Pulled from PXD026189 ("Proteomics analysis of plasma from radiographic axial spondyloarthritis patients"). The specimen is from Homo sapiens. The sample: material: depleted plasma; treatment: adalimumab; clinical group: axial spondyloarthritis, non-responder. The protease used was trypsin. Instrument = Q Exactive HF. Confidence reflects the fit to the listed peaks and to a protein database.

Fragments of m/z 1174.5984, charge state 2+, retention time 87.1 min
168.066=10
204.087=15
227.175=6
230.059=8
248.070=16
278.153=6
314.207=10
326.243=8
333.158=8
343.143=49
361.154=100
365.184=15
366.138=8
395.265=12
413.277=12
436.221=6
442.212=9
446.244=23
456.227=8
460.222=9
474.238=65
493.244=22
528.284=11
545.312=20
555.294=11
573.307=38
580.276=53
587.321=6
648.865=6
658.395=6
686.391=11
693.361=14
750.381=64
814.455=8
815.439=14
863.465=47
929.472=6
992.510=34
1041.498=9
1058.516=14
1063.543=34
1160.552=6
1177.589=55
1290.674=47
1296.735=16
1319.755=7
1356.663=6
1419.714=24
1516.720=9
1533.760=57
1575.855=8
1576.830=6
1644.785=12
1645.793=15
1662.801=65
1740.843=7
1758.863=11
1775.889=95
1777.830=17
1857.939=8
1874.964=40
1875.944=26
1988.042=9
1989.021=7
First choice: C(cam)SLLVLENELNAELGLSGASMK
Confidence: 0.99
Molecular formula: C99H170N26O35S2
Intensity explained: 86%
Bonds covered: 19 of 21
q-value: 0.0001
Protein: Apolipoprotein B-100 (APOB, P04114)
Position in protein: 1662-1683
Observed mass: 2347.182 Da
Order not shown by the fragments: C1-S2, M21-K22
Peak assignments: y2 at 278.153, y3 at 365.184, y4 at 436.221, y5 at 493.244, y6 at 580.276, y7 at 693.361, y8 at 750.381, y9 at 863.465, y10 at 992.510, y11 at 1063.543, y12 at 1177.589, y13 at 1290.674, y14 at 1419.714, y15 at 1533.760, y16 at 1662.801, y17 at 1775.889, y18 at 1874.964, y19 at 1988.042, b2 at 248.070, b3 at 361.154, b4 at 474.238, b5 at 573.307, b6 at 686.391, b7 at 815.439, b8 at 929.472, b9 at 1058.516, y12-NH3 at 1160.552, y15-NH3 at 1516.720, y16-H2O at 1644.785, y17-NH3 at 1758.863, y18-NH3 at 1857.939, b2-H2O at 230.059, b3-H2O at 343.143, b4-H2O at 456.227, b5-H2O at 555.294, b9-NH3 at 1041.498, a3 at 333.158, a4 at 446.244, a5 at 545.312, a6 at 658.395, internal LL at 227.175, internal SLL at 314.207, internal LLV at 326.243, internal SLLV at 413.277, y16-H2O M+1 at 1645.793